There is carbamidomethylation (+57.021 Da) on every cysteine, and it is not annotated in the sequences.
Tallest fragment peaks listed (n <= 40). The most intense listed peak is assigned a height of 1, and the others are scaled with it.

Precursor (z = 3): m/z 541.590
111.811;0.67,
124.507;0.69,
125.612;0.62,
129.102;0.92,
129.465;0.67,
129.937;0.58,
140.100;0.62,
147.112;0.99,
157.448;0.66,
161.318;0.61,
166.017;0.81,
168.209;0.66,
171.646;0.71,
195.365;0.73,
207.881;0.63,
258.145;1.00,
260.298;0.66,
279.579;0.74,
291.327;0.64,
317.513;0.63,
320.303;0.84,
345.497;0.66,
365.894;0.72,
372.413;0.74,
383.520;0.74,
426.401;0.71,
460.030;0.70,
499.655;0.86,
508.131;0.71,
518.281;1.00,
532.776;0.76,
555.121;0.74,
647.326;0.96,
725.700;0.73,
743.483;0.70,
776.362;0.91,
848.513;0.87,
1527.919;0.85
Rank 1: KIM(ox)ENQSEELEEK (strong, 90%)
Modified residues: oxidation on M3
Intensity explained: 20%
Bond coverage: 4 of 12
Observed mass: 1621.748 Da
Cleavage: one end was not made by the enzyme
Residues whose order the peaks leave open: K1-S7, L10-E12
Fragment annotation: 258.145 is y2-18, 518.281 is y4, 147.112 is y1, 647.326 is y5, 129.102 is y1-18, 776.362 is y6

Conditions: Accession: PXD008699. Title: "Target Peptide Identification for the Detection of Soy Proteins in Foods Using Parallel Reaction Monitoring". The specimen is from Glycine max. The study sought target peptides for detecting soy protein in foods such as a cookie matrix using parallel reaction monitoring. Soy ingredients were extracted and digested and analysed by data-dependent discovery LC-MS/MS to find candidate peptides. Recorded for this sample: material: seed (soy ingredient); extract: Tris-HCl urea DTT PVPP buffer, tryptic digest. The protein sample was treated with trypsin for digestion. Spectra were acquired by HCD fragmentation; the instrument was Q Exactive.